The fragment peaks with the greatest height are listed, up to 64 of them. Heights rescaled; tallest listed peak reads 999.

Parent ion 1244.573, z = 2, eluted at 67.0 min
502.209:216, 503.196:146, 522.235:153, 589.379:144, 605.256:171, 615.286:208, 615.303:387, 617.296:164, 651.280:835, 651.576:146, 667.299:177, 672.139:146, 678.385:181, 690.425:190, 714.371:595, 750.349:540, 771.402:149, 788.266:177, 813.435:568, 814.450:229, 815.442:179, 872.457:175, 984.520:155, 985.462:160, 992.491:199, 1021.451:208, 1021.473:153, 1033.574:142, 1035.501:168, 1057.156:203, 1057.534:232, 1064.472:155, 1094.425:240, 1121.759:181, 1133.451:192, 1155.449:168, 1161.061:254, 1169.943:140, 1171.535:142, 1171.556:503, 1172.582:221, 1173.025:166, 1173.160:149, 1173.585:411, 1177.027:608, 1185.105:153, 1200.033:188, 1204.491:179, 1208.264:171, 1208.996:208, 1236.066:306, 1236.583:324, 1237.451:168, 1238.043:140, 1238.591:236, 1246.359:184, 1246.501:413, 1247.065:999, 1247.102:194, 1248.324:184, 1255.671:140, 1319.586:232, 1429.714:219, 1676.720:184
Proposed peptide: C[Propionamide]PVMLVVGDNAPAEDGVVEC[Propionamide]NSK
Certainty: 0.90
Close rivals: none
PTMs: propionamide on C1 and propionamide on C20
Protein match: Protein NDRG4 (NDRG4, Q9ULP0)
Organism: Homo sapiens
Measured neutral mass: 2487.131 Da
Fragment ions:
m/z 502.209: b4
m/z 522.235: y4
m/z 615.303: b5
m/z 651.280: y5
m/z 714.371: b6
m/z 750.349: y6
m/z 813.435: b7
m/z 985.462: y19-NH3++
m/z 1021.451: y9
m/z 1236.066: precursor-NH3++

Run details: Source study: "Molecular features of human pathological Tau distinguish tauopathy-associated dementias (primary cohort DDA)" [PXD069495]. Sample: Homo sapiens. Sample conditions: material: cerebral cortex; clinical group: chronic traumatic encephalopathy; extract: sarkosyl-insoluble fraction. The digestion used trypsin. Mass spectrometer used: timsTOF Pro.